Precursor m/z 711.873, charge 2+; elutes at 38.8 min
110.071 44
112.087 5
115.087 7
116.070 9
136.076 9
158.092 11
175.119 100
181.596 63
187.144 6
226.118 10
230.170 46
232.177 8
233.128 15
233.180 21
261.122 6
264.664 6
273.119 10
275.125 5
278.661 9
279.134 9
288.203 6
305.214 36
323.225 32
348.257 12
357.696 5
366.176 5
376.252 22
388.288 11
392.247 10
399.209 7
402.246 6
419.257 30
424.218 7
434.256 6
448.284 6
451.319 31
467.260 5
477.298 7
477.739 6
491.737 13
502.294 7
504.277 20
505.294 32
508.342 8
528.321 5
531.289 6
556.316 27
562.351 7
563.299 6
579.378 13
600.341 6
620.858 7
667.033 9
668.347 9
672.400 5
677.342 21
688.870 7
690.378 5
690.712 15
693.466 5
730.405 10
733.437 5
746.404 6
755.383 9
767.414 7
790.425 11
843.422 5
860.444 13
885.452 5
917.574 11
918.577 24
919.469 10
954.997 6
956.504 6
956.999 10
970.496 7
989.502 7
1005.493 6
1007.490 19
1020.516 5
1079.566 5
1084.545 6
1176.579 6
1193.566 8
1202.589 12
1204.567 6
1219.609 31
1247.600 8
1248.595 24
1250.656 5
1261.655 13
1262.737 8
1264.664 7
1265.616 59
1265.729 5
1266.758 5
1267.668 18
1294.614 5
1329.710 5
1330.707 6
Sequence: (+304.21)-T(+27.99)ENIETIDR (good)
Mods: a TMTpro tag on the N-terminus and formylation on T1
Formula: C53[13C]7H100N14[15N]2O23
Calculated mass: 1421.7323 Da
Intensity explained: 20%
Bonds covered: 7 of 8
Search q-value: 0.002
Source protein: Amine sulfotransferase (Sult3a1, O35403)
Location: 68-76
Taxon: Mus musculus
Neutral mass: 1421.731 Da
Stretches of unproven order: I7-D8
Matched peaks:
y1+	175.119
whole tag	305.214
b3+	677.342
y4+	504.277
y7+	860.444
b4+	790.425
y1-NH3+	158.092
b5+	919.469
y2-NH3+	273.119
b1+	434.256
y6+	746.404
b2+	563.299
imm R-NH3	112.087
b6+	1020.516
y7-NH3+	843.422

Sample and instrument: Source species: Mus musculus. The sample: material: liver; mixed channels: liver from 8 mouse strains (129S1/SvImJ, A/J, C57BL/6J, CAST/EiJ, NOD/ShiLtJ, NZO/HlLtJ, PWK/PhJ, WSB/EiJ). Cleavage enzyme: trypsin. Recorded with HCD fragmentation (instrument: Orbitrap Eclipse).